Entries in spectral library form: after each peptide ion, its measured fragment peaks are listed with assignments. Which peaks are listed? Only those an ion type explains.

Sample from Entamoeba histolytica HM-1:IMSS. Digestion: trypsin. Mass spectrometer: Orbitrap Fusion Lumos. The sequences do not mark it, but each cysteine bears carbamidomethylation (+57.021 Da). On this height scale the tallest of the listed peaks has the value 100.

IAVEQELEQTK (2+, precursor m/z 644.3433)
(147.113, 47) y1
(157.133, 54) a2
(185.128, 100) b2
(201.124, 22) internal VE-28
(229.118, 28) internal VE
(240.098, 11) internal EQ-18
(248.161, 15) y2
(258.108, 11) internal EQ
(284.197, 14) b3
(359.192, 8) y3-17
(376.220, 14) y3
(429.223, 9) y7-18^2
(505.262, 23) y4
(618.345, 27) y5
(747.388, 30) y6
(858.425, 20) y7-17
(875.446, 36) y7
(986.479, 19) y8-18
(1004.489, 63) y8
(1103.558, 47) y9
(1174.595, 31) y10
Confidence: 99%

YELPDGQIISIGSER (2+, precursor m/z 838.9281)
(175.119, 11) y1
(183.149, 6) internal LP-28
(185.092, 5) internal PD-28
(186.087, 2) internal GQ
(211.144, 6) internal LP
(213.087, 10) internal PD
(242.150, 2) internal QI
(265.118, 38) a2
(270.109, 6) internal PDG
(287.135, 5) y2-17
(293.113, 85) b2
(299.172, 3) internal GQI
(326.170, 3) internal LPD
(391.194, 2) y3
(398.167, 20) internal PDGQ
(406.198, 6) b3
(448.216, 18) y4
(511.251, 13) internal PDGQI
(561.299, 7) y5
(624.335, 6) internal PDGQII
(627.327, 3) y12-18^2
(627.822, 4) y12-17^2
(636.333, 34) y12^2
(648.330, 41) y6
(692.874, 14) y13^2
(761.415, 43) y7
(803.350, 3) b7
(874.499, 29) y8
(1002.556, 7) y9
(1042.558, 2) y10-17
(1059.578, 33) y10
(1174.604, 22) y11
(1253.650, 4) y12-18
(1254.639, 4) y12-17
(1271.658, 100) y12
(1384.743, 9) y13
Confidence: 99%

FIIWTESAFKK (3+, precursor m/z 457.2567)
(147.113, 14) y1
(159.077, 3) internal SA
(159.092, 35) immonium W
(199.181, 14) internal II-28
(203.103, 2) internal TE-28
(227.176, 4) internal II
(231.098, 3) internal TE
(233.165, 100) a2
(247.160, 2) y4^2
(257.198, 3) y2-18
(261.160, 30) b2
(272.176, 25) internal IW-28
(275.207, 13) y2
(276.171, 14) internal FK
(288.135, 4) internal WT
(300.171, 16) internal IW
(374.244, 4) b3
(383.210, 3) internal IWT-18
(389.165, 3) internal TESA
(396.715, 3) y7-18^2
(401.220, 3) internal IWT
(422.276, 12) y3
(489.758, 3) y8-18^2
(490.249, 10) y8-17^2
(493.313, 8) y4
(498.761, 13) y8^2
(555.303, 2) y9^2
(580.345, 21) y5
(691.376, 4) y6-18
(709.388, 21) y6
(792.424, 5) y7-18
(810.435, 70) y7
(978.505, 5) y8-18
(996.513, 32) y8
Confidence: 99%